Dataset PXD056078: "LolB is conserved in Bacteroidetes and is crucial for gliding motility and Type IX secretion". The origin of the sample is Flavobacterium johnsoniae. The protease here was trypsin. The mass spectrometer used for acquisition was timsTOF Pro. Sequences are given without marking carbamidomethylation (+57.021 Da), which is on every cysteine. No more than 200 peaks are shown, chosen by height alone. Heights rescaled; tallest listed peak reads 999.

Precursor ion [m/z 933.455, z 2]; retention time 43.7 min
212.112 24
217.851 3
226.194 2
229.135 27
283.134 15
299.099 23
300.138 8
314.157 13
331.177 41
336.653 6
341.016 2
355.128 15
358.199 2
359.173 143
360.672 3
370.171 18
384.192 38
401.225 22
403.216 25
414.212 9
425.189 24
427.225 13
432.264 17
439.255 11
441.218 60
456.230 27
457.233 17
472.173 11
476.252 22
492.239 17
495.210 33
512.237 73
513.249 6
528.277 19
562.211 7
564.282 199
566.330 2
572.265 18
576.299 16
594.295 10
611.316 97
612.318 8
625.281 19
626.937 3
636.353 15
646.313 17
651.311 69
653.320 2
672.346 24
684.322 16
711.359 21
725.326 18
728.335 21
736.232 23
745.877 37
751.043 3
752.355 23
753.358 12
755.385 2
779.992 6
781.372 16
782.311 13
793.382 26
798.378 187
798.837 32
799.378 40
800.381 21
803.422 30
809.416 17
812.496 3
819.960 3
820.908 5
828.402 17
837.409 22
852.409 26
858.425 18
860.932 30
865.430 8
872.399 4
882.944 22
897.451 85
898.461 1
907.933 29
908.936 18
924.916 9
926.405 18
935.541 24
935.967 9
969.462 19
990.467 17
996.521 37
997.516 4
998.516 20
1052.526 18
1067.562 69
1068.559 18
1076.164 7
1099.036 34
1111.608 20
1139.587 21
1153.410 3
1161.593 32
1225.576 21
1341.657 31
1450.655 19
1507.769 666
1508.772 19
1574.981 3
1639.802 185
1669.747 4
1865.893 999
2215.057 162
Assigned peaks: 564.28 y4 | 651.31 y5 | 798.38 y6 | 897.45 y7 | 996.52 y8 | 1067.56 y9 | 1507.77 y14 | 359.17 b3 | 456.23 b4 | 728.34 b7 | 384.19 y3-NH3 | 745.88 y14-NH3 2+ | 781.37 b8-H2O | 852.41 b9-H2O | 331.18 a3 | 300.14 int MPA | 370.17 int PANS | 457.23 b4 isotope | 799.38 y6 isotope | 800.38 y6 2nd isotope | 898.46 y7 isotope | 997.52 y8 isotope | 1068.56 y9 isotope | 1508.77 y14 isotope
Likeliest peptide: NLMPANSAAVVFSYPER (prob. 0.90)
Calculated monoisotopic mass: 1864.9142 Da; Explained intensity: 39%; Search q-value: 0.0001; Taxon: Flavobacterium johnsoniae; Order taken from the database: N1-M3, A5-S7, Y14-R17